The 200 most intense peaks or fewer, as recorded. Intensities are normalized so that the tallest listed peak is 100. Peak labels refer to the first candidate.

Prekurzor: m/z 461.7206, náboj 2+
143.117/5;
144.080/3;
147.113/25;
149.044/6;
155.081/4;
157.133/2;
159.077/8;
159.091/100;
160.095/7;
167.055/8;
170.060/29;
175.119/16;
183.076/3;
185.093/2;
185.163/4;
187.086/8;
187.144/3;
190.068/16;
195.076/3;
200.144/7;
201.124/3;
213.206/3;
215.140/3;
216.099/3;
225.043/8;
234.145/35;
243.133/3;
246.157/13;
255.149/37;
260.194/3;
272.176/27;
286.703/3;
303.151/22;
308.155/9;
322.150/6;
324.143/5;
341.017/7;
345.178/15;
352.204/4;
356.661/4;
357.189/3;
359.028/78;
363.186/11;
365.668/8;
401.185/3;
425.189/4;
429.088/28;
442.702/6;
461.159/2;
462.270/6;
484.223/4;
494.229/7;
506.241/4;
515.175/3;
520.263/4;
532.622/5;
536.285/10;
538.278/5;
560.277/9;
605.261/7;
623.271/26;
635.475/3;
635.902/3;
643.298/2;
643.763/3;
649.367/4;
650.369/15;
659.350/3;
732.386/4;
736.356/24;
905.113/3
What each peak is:
159.091  W immonium
234.145  y2
272.176  a2
623.271  y5
147.113  y1
736.356  y6
345.178  y3-H2O
363.186  y3
160.095  W immonium iso1
605.261  y5-H2O
494.229  y4
Possible peptides:
#1 WLEMESK	confident
Modified residues: none; Chemical formula: C41H63N9O13S; Calculated mass: 921.4266 Da; Error: +0.0 ppm; Matched intensity: 37%; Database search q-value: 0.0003; Species: Caenorhabditis elegans; Precursor neutral mass: 921.427 Da

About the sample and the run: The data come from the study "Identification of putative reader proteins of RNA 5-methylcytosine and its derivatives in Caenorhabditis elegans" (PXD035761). Organism of origin: Caenorhabditis elegans. The sample: material: whole worm lysate, RNA bait pulldown; time: gravid adult; medium: NGM plates with E. coli HB101. Protein cleavage by trypsin. Instrument used: Q Exactive. Multiply charged fragments may be listed at their singly charged m/z, since the data were charge-deconvoluted.